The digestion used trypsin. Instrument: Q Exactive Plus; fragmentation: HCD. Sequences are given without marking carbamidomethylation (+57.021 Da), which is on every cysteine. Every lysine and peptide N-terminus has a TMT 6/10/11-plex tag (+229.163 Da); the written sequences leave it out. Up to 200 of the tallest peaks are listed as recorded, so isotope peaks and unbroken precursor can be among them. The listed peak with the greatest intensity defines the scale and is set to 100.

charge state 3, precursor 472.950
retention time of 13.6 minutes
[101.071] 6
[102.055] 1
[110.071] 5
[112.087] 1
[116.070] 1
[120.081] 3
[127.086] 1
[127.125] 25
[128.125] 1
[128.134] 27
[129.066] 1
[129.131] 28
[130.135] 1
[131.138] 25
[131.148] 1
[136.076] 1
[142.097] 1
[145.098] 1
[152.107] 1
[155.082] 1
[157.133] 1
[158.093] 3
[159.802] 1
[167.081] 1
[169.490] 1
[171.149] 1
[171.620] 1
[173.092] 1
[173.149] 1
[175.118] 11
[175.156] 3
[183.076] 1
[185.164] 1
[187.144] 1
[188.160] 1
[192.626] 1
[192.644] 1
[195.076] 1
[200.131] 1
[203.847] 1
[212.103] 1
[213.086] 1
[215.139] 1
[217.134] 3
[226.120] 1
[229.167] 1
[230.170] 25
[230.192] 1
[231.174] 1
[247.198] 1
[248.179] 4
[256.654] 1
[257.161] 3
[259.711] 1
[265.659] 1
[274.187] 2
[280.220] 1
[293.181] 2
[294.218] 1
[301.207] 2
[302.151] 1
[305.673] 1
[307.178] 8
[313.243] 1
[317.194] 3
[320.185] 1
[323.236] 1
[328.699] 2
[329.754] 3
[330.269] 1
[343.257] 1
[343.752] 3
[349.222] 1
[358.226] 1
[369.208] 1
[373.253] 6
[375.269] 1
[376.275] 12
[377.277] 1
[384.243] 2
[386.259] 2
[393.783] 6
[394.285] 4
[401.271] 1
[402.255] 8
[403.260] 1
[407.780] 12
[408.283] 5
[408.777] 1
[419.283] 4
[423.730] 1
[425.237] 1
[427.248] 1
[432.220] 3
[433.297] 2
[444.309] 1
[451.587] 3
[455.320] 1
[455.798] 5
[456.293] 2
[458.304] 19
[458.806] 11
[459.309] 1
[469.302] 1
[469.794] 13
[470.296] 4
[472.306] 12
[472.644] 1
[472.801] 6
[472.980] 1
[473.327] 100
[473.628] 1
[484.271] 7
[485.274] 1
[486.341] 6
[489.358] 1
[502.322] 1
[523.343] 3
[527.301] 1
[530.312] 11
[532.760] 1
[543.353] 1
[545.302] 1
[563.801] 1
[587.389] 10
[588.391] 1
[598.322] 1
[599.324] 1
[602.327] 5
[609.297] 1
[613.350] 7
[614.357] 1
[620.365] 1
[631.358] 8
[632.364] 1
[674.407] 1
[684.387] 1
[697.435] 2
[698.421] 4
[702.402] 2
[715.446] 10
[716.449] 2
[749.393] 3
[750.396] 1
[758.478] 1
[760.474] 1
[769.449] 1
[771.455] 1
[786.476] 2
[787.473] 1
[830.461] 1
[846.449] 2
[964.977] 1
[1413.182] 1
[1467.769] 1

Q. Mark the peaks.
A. tag reporter = 129.131; tag reporter = 128.134; tag reporter = 127.125; tag reporter = 131.138; whole tag = 230.170; y1 = 175.118; b3 = 530.312; y6 = 715.446; y5 = 587.389; b2 = 402.255; b4 = 631.358; b4-H2O = 613.350; y4 = 486.341; y3 = 373.253; imm. Q = 101.071; y6-NH3 = 698.421; y1-NH3 = 158.093; y2-NH3 = 257.161; y6 iso1 = 716.449; b5 = 702.402; y7 = 786.476; b1 = 301.207; b2-H2O = 384.243; y6-H2O = 697.435; y2 = 274.187; y5 iso1 = 588.391; a5 = 674.407; tag reporter = 130.135; a3 = 502.322; y6++ = 358.226; b4 iso1 = 632.364; b5-H2O = 684.387; whole tag iso1 = 231.174; b4-H2O iso1 = 614.357; y7 iso1 = 787.473; y6-H2O++ = 349.222; tag reporter = 131.148; b6 = 830.461; b2 iso1 = 403.260; tag reporter = 128.125; y7-NH3 = 769.449; imm. R-NH3 = 112.087

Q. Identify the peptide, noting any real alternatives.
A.
#1 ATQTAQTIVVR: confident, 99%